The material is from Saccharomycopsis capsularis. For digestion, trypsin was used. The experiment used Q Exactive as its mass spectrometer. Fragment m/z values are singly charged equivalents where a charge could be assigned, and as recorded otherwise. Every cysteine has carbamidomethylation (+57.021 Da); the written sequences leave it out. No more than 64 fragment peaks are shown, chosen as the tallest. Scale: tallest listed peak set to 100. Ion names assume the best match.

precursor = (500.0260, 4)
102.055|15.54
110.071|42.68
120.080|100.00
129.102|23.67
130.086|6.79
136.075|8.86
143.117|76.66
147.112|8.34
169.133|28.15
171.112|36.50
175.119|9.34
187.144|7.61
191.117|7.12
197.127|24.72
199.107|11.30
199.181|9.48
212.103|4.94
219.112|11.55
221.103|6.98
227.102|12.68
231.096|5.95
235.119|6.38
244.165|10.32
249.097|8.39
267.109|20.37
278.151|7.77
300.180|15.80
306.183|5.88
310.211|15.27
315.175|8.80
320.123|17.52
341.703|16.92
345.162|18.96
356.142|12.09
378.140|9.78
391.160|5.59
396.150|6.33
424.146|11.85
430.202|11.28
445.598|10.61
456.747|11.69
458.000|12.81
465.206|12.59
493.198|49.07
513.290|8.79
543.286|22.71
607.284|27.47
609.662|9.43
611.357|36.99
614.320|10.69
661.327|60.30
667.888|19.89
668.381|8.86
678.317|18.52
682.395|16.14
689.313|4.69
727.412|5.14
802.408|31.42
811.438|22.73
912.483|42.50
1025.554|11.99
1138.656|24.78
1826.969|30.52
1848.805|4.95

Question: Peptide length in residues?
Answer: Length: 18 residues.

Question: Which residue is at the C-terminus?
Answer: K (lysine).

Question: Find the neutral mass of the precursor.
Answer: Taking the proton mass 1.00728 off the m/z and then multiplying by 4 gives 1996.075 Da.

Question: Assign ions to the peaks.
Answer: 147.11 is y_1, 244.17 is y_2, 611.36 is y_5, 306.18 is y_5^2, 682.40 is y_6, 341.70 is y_6^2, 811.44 is y_7, 912.48 is y_8, 456.75 is y_8^2, 513.29 is y_9^2, 1138.66 is y_10, 667.89 is y_12^2, 445.60 is y_12^3, 1826.97 is y_16, 609.66 is y_16^3, 171.11 is b_2, 129.10 is y_1-H2O, 130.09 is y_1-NH3, 727.41 is y_13-H2O^2, 143.12 is a_2, 310.21 is PVL internal, 356.14 is PEE internal, 378.14 is EEH-H2O internal, 396.15 is EEH internal, 493.20 is PEEH internal, 102.06 is immonium E, 110.07 is immonium H

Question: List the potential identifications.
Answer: VAPEEHPVLLTEAPRNPK
Estimated confidence: confident

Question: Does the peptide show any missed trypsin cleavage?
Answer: 1, namely after R15.